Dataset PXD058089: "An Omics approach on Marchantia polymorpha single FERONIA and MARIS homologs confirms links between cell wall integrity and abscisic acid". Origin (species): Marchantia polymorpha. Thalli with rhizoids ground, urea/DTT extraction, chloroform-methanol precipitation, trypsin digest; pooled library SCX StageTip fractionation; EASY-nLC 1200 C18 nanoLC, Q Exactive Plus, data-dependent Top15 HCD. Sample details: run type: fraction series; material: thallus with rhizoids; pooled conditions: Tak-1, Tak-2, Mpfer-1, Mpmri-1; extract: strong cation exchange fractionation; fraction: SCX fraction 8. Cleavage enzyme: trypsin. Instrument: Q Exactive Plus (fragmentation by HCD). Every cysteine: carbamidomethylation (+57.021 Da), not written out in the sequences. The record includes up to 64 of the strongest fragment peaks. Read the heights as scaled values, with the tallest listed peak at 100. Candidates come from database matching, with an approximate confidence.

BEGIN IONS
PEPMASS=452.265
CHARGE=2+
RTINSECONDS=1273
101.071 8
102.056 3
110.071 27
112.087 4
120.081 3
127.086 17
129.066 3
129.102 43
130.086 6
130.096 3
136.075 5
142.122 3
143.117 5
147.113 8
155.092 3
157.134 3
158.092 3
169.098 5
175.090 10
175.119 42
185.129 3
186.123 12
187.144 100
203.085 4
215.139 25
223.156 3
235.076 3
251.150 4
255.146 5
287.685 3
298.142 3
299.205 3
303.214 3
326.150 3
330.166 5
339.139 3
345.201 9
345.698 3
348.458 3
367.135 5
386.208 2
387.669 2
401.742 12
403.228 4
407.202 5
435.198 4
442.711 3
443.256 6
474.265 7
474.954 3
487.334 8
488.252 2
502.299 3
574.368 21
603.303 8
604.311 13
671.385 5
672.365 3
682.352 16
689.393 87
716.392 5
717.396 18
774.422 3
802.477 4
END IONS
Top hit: TLDSAIKR
Estimated probability: 99%
Close rivals: none close
Molecular formula: C38H70N12O13 | Theoretical neutral mass: 902.5185 Da | Backbone bonds with an ion: 6 of 7 | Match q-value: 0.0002 | Taxon: Marchantia polymorpha | Precursor neutral mass: 902.515 Da
Ion assignments:
112.087: Imm-R-NH3
157.134: AI-CO internal
158.092: y1-NH3
175.119: y1
185.129: AI internal
187.144: a2
215.139: b2
287.685: y5^2
303.214: y2
330.166: b3
345.201: y6^2
401.742: y7^2
443.256: precursor-H2O^2
487.334: y4
574.368: y5
671.385: y6-H2O
672.365: y6-NH3
689.393: y6
802.477: y7